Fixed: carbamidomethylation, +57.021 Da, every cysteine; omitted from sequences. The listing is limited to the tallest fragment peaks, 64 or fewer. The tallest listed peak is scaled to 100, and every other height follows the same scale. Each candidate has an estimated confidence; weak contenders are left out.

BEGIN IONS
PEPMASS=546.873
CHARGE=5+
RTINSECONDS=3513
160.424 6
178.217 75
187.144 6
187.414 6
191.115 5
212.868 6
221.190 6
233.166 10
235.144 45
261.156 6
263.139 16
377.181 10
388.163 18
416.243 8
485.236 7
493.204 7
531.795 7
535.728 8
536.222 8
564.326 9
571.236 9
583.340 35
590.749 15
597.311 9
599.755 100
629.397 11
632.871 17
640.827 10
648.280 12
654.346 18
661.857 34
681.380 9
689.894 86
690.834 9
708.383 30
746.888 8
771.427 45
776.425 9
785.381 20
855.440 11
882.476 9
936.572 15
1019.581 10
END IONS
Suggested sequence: SK[GG]TEDHEEAGPLPTK[GG]VNLAHSEI
Probability: 25%
Not ruled out: something unlisted (prob. 75%)
Annotated peaks: y(4) (485.236) | y(8) (882.476) | y(11)^2 (661.857) | y(16)^3 (597.311) | b(8)^2 (535.728) | b(9)^2 (571.236) | b(10)^2 (599.755) | b(11)^2 (648.280) | b(10)-H2O^2 (590.749)

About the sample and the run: Sample organism: Homo sapiens. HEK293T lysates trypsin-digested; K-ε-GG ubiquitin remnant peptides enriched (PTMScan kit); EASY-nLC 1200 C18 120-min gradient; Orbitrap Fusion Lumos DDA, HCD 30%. Sample conditions: strain: HEK293T; material: cells; genotype: mysterin RING finger and RZ finger mutant (H4014N/H4509A) overexpression; extract: K-ε-GG ubiquitin remnant peptide enrichment. Proteolysis: trypsin. Measured on Orbitrap Fusion Lumos (HCD).